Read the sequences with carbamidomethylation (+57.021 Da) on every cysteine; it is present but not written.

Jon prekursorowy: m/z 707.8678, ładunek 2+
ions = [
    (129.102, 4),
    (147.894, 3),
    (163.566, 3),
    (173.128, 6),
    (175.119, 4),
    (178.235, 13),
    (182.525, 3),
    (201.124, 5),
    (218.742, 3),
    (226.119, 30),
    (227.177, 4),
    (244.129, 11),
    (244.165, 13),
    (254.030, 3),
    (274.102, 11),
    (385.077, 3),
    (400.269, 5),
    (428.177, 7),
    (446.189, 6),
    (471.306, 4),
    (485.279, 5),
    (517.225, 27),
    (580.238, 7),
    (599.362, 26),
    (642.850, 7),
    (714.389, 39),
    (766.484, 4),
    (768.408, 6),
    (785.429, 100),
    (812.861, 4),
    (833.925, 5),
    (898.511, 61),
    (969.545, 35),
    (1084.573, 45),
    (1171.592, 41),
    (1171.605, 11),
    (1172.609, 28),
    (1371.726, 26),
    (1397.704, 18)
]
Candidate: [+43.0058]-SLSDALADQARPK (confidence 90%)
Mods: carbamylation on the N-terminus; Monoisotopic mass: 1413.7212 Da; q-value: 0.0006; Protein match: Zinc finger RNA-binding protein isoform X1 (LOC113503285, A0A7E5WJM6); Neutral mass: 1413.721 Da; Stretches of unproven order: P12-K13
Fragment annotation: 129.102 = y1-H2O+ | 173.128 = internal-LS-CO | 201.124 = internal-LS | 226.119 = b2-H2O+ | 244.129 = b2+ | 244.165 = y2+ | 274.102 = internal-SDA | 400.269 = y3+ | 428.177 = b4-H2O+ | 446.189 = b4+ | 471.306 = y4+ | 485.279 = y9++ | 517.225 = b5+ | 599.362 = y5+ | 642.850 = y12++ | 714.389 = y6+ | 768.408 = y7-NH3+ | 785.429 = y7+ | 898.511 = y8+ | 969.545 = y9+ | 1084.573 = y10+ | 1171.605 = y11+

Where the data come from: Organisms in this study: Spodoptera frugiperda and Trichoplusia ni. The sample: strain: High Five; material: cells; extract: tryptic peptides, high pH reversed-phase prefractionated; method: MaxQuant Andromeda peak list, HCD FTMS. enzyme=trypsin. Where isotope peaks gave a fragment's charge, it was converted to its singly charged m/z.